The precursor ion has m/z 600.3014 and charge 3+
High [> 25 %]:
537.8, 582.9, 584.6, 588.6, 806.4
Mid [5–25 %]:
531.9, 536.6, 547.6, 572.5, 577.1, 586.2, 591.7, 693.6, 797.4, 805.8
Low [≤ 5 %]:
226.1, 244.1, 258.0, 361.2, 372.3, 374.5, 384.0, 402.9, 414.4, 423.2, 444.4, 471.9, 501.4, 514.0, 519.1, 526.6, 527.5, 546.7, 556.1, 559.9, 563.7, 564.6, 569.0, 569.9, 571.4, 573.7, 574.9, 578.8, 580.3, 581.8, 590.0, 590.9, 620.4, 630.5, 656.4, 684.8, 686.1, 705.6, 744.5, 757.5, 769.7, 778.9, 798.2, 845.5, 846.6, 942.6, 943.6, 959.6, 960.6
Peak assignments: y14^3+ = 537.8, y14-18^3+ = 531.9, b11-17^2+ = 577.1, y10^2+ = 572.5, y12^2+ = 693.6, y8 = 959.6, y7 = 845.5, y6 = 744.5, y8 isotope = 960.6, y4 = 501.4, y2 = 244.1, y7 isotope = 846.6
Leading candidate: STPKQNPSNTNEEKPK
Estimated confidence: high
PTMs: none; Calculated mass: 1797.8857 Da; Error: -1.9 ppm; Explained intensity: 21%; Bonds covered: 8 of 15; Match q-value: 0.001; From protein: WW domain-binding protein 4 (Wbp4, Q61048); Location: 271-286; Species: Mus musculus; Measured neutral mass: 1797.882 Da; Stretches of unproven order: S1-T2, P3-K4, Q5-N6, P7-S8, N11-E12, E13-K14, P15-K16

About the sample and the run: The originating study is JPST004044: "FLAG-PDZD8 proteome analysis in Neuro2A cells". Sampled organism(s): Mus musculus. Conditions of this sample: strain: Neuro2A; material: cells; extract: FLAG immunoprecipitate. The protein sample was treated with trypsin for digestion. Spectra were acquired on LTQ Orbitrap. Fragment masses are of low resolution, good to about 0.5 m/z.